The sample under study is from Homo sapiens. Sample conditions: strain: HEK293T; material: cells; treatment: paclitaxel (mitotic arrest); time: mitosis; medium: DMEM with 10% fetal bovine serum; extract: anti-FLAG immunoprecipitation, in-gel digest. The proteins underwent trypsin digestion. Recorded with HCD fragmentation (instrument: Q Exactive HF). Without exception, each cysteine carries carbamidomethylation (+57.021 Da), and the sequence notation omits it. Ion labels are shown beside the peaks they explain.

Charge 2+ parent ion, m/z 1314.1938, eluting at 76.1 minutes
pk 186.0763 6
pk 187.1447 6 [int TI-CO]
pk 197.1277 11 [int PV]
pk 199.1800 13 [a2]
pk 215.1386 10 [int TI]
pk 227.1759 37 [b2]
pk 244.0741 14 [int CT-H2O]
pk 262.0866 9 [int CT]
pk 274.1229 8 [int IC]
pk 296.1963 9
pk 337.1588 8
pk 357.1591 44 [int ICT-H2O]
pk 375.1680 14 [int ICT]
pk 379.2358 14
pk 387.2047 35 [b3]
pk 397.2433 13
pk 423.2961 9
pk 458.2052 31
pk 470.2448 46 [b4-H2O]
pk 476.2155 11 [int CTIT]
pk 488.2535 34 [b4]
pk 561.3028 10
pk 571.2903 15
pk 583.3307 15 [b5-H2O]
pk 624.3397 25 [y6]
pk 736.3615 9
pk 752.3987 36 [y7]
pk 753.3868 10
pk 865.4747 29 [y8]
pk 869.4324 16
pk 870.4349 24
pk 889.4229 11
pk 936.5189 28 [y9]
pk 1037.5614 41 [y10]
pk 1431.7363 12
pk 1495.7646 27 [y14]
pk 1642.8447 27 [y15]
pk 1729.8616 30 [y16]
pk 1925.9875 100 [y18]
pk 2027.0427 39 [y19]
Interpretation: IICTITPVSFDETLTALQFASTAK
Confidence: 99%
Molecular formula: C118H191N27O38S